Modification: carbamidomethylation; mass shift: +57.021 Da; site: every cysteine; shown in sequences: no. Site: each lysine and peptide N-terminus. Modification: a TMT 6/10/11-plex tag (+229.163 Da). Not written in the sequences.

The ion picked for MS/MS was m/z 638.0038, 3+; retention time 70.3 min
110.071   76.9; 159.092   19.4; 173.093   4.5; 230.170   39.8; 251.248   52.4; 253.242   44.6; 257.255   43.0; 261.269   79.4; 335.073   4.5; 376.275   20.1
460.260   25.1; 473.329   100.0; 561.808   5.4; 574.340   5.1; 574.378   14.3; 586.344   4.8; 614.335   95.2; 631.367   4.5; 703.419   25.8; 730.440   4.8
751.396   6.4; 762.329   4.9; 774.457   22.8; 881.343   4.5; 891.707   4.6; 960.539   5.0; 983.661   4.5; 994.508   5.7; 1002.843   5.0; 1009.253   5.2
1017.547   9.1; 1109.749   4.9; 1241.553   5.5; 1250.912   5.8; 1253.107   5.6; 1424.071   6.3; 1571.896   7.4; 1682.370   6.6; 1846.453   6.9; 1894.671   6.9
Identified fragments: 376.275 = y1 +K | 473.329 = y2 +P | 574.378 = y3 +T | 703.419 = y4 +E | 774.457 = y5 +A | 960.539 = y6 +W | 1017.547 = y7 +G | 460.260 = b2 +ET | 614.335 = b4 +PG | 751.396 = b5 +H | 586.344 = a4 | 110.071 = imm(H) | 159.092 = imm(W) | 230.170 = cleaved tag
Shortlist:
1. ETPGHGSGWAETPK (99%)
Formula: C79[13C]8H132N20[15N]2O26
Precursor error: +0.2 ppm
Explained intensity: 58%
Bonds covered: 10 of 13
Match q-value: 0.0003
From protein: Splicing factor 3B subunit 1 (MGAL_10B092349B, A0A8B6BL43)
Taxon: Mytilus galloprovincialis
Residues whose order the peaks leave open: E1-T2, P3-G4, G6-S7

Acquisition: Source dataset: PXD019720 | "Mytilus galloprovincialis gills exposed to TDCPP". The sample is from Mytilus galloprovincialis. Experimental condition: run type: fraction series; material: gills; mixed conditions: control, solvent control (acetone) and TDCPP 10 µg/L at 7 and 28 days; extract: high pH reversed-phase peptide fraction; fraction: fraction 5. Protein digestion was performed with trypsin. These spectra were measured on LTQ Orbitrap Elite.